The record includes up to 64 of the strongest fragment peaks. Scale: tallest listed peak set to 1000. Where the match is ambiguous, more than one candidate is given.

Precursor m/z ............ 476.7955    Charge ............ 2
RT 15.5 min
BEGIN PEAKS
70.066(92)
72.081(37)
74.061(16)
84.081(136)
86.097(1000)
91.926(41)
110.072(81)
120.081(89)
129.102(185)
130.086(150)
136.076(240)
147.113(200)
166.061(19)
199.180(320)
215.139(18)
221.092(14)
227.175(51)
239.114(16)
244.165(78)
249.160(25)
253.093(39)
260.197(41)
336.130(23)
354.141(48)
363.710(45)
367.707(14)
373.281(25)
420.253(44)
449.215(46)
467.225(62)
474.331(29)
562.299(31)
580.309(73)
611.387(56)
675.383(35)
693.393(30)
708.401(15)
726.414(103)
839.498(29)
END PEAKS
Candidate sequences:
#1 LIDHTLLK 0.99
Theoretical neutral mass: 951.5753 Da | Explained intensity: 81% | Bonds covered: 7 of 7 | From protein: Deoxyribose-phosphate aldolase (deoC, B5Y7V3) | Position in protein: 6-13 | Protein's organism: Coprothermobacter proteolyticus | Order not fixed by the main ion series: none
Annotated peaks: 147.113 = y1, 260.197 = y2, 373.281 = y3, 474.331 = y4, 611.387 = y5, 726.414 = y6, 363.710 = y6++, 839.498 = y7, 420.253 = y7++, 227.175 = b2, 580.309 = b5, 693.393 = b6, 129.102 = y1-H2O, 130.086 = y1-NH3, 708.401 = y6-H2O, 562.299 = b5-H2O, 675.383 = b6-H2O, 199.180 = a2, 215.139 = int(TL), 239.114 = int(HT), 253.093 = int(DH), 336.130 = int(DHT-H2O), 354.141 = int(DHT), 467.225 = int(IDHT), 74.061 = immonium T, 84.081 = immonium K-NH3, 86.097 = immonium L/I, 110.072 = immonium H

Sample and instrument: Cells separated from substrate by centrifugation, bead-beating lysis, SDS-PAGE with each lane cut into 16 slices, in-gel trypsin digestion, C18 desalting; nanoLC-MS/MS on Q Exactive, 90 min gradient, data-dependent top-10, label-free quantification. Sample details: organism: SEM1b microbial consortium (Ruminiclostridium thermocellum, Coprothermobacter proteolyticus, Methanothermobacter thermautotrophicus and others); material: cells from culture; medium: spruce cellulose medium; time: 13 h. Digestion enzyme: trypsin. Tandem mass spectra were obtained on Q Exactive by means of HCD fragmentation.